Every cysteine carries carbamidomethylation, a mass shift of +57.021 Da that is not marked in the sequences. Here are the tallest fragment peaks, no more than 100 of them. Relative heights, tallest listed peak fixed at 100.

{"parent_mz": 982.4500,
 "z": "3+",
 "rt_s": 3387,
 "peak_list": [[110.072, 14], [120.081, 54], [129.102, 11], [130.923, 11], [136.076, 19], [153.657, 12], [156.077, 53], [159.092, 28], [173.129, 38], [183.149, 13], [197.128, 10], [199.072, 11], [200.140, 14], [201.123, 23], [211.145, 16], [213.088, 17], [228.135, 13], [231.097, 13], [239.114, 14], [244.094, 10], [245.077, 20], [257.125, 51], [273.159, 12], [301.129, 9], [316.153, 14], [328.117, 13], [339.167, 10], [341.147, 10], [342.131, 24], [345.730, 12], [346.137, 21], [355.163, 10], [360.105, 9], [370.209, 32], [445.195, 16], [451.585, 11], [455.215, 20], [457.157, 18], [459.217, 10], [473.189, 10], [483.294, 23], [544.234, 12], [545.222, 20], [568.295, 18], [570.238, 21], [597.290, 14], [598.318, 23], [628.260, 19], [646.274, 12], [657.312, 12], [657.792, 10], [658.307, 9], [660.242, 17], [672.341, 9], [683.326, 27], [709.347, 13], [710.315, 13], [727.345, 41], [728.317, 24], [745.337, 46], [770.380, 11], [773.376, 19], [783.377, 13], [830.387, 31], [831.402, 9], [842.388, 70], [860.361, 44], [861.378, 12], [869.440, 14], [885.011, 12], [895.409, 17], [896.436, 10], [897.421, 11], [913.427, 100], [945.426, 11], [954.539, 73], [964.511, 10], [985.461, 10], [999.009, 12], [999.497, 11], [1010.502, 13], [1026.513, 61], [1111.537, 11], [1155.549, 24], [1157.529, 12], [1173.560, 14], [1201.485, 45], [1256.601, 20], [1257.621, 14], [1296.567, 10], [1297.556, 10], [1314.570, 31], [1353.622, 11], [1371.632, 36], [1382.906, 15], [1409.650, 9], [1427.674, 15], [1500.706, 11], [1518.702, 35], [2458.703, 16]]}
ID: TVDESNVDPDELLFDTELADEDLLTH
Match confidence: 0.99
Molecular formula: C126H193N29O52 | Calculated mass: 2944.3349 Da | Error: -2.3 ppm | Share of listed intensity explained: 57% | Bonds covered: 20 of 25 | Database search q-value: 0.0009 | Source protein: Zuotin (ZUO1, P32527) | Protein's organism: Saccharomyces cerevisiae | Termini: one end was not made by the enzyme | Stretches of unproven order: T1-V2, S5-N6, P9-E11, D20-E21
What each peak is: 110.07 immonium H | 120.08 immonium F | 156.08 y1 | 173.13 a2 | 201.12 b2 | 213.09 int DP | 231.10 int TE | 239.11 y2-H2O | 245.08 int DE | 257.13 y2 | 316.15 b3 | 328.12 int DPD | 342.13 int PDE | 360.11 int DED | 370.21 y3 | 445.20 b4 | 455.22 int PDEL | 457.16 int DPDE | 473.19 int DEDL | 483.29 y4 | 568.30 int PDELL | 598.32 y5 | 628.26 b6-H2O | 646.27 b6 | 709.35 y6-H2O | 728.32 b7-NH3 | 745.34 b7 | 842.39 y7 | 860.36 b8 | 895.41 y8-H2O | 913.43 y8 | 1026.51 y9 | 1155.55 y10 | 1201.49 b11 | 1256.60 y11 | 1296.57 b12-H2O | 1297.56 b12-NH3 | 1314.57 b12 | 1353.62 y12-H2O | 1371.63 y12 | 1409.65 b13-H2O | 1518.70 y13

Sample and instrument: Sample origin: Saccharomyces cerevisiae. Recorded for this sample: material: affinity-purified protein complexes from cell lysate; medium: YPD rich medium; time: grown to OD600 1.0; extract: anti-FLAG or IgG bead affinity purification, on-bead trypsin digest. Proteolytic enzyme: trypsin. Fragmentation was carried out by HCD, with Q Exactive HF as the instrument.